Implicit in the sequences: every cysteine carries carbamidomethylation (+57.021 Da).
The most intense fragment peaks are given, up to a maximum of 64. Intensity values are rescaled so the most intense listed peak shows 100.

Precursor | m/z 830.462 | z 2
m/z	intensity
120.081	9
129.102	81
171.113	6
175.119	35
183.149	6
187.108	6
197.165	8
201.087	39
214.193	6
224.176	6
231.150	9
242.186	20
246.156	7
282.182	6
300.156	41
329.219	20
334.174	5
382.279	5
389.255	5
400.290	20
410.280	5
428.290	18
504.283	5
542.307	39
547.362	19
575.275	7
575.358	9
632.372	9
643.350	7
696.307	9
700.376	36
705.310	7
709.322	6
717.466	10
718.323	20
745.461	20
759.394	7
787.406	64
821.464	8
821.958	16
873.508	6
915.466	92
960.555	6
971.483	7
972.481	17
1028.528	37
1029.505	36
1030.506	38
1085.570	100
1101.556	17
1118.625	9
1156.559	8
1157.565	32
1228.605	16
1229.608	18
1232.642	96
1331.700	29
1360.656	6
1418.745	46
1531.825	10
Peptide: KLSVFGIQSGTPAQAR 0.99
Elemental formula: C73H122N22O22; Intensity explained: 61%; Protein: Probable septum site-determining protein MinC (minC, A1BB80); Residues the ladder does not order: P12-Q14
Labelled peaks: imm. F (120.081) | internal-GI (171.113) | y1 (175.119) | internal-SV (187.108) | a2 (214.193) | b2-H2O (224.176) | b2 (242.186) | y2 (246.156) | b3 (329.219) | internal-SVF (334.174) | a4 (400.290) | b4-H2O (410.280) | b4 (428.290) | y5 (542.307) | a5 (547.362) | b5 (575.358) | b6 (632.372) | y6 (643.350) | y7 (700.376) | a7 (717.466) | b7 (745.461) | y8 (787.406) | p-H2O++ (821.464) | p-NH3++ (821.958) | y9 (915.466) | b9 (960.555) | y11 (1085.570) | b11 (1118.625) | y12 (1232.642) | y13 (1331.700) | y14 (1418.745) | y15 (1531.825)

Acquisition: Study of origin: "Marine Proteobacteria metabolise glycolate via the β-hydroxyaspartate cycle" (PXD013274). Source organism: Paracoccus denitrificans PD1222. Sample conditions: strain: PD1222; material: cells; time: mid-exponential phase; extract: SDS lysate, tryptic peptides (SP3). enzyme=trypsin. The measurements were made on Q Exactive.